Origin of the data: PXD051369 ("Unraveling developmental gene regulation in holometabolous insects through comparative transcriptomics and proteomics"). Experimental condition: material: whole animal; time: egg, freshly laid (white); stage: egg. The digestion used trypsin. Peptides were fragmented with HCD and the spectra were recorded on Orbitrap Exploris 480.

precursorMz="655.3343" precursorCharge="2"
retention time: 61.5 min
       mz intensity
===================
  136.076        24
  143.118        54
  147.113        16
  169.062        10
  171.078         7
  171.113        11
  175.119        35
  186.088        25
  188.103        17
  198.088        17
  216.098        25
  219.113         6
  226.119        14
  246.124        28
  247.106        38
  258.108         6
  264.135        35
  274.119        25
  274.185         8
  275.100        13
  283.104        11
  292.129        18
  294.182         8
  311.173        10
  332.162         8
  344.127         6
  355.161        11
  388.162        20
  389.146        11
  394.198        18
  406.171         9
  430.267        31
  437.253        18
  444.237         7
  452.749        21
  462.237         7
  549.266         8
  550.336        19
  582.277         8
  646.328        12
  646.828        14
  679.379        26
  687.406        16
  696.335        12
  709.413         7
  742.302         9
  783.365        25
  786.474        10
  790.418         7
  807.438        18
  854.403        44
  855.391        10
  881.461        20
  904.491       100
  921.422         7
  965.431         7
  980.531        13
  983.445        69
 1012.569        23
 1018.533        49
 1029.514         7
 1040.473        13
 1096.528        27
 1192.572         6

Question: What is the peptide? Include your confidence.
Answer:
#1 QYNPQEIYVR	90%

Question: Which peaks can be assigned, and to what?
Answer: {"904.491": "y7", "1018.533": "y8", "175.119": "y1", "264.135": "a2", "679.379": "y5", "274.119": "b2-H2O", "136.076": "imm(Y)", "452.749": "y7(2+)", "388.162": "b3-H2O", "550.336": "y4", "292.129": "b2", "437.253": "y3", "807.438": "y6", "226.119": "int. PQ", "646.828": "parent-H2O(2+) M+1", "275.100": "b2-NH3", "646.328": "parent-H2O(2+)", "355.161": "int. PQE", "389.146": "b3-NH3", "406.171": "b3", "274.185": "y2", "444.237": "y7-NH3(2+)", "790.418": "y6-NH3", "258.108": "int. QE"}
Another precursor seems to contribute: GLQETVC(cam)HGQLC(cam)C(cam)QFK (3+), giving y1 147.113, b2 171.113, y2 294.182, y5 742.302, y6 855.391, y7 983.445, y8 1040.473